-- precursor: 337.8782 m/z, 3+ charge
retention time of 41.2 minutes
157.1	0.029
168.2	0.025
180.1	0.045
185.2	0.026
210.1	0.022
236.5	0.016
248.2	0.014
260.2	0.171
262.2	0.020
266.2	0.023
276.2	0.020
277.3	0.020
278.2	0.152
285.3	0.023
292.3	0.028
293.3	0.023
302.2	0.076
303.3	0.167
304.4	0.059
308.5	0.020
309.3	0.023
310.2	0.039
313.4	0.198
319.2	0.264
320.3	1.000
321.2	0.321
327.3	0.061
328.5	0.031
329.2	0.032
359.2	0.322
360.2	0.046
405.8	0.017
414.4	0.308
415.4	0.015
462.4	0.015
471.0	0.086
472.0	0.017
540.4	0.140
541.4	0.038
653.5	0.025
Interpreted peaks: 359.2 [y3 +PDK] | 180.1 [y3++] | 414.4 [y7++] | 471.0 [y8++ +L] | 185.2 [b2 +AL] | 313.4 [b3 +K] | 540.4 [b5 +LN] | 653.5 [b6 +I] | 327.3 [b6++] | 360.2 [y3 isotope] | 541.4 [b5 isotope]
Match: ALKLNIPDK
Conf.: firm, 99%
Elemental formula: C46H82N12O13
Calculated monoisotopic mass: 1010.6124 Da
Mass error: +0.3 ppm
Bond coverage: 5 of 8
Observed mass: 1010.613 Da
Stretches of unproven order: L4-N5, P7-K9

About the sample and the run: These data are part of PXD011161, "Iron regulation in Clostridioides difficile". Material from Clostridioides difficile 050-P50-2011 was analysed. Sample conditions: material: cells (cytoplasmic proteome); genotype: wild type; treatment: high iron; dose: 15 µM iron; time: exponential growth phase; medium: Clostridium difficile minimal medium (CDMM). The peptides come from proteins digested with trypsin. Mass spectrometer LTQ Orbitrap Elite, fragmentation CID. Low-resolution MS/MS; allow 0.5 m/z on fragment masses.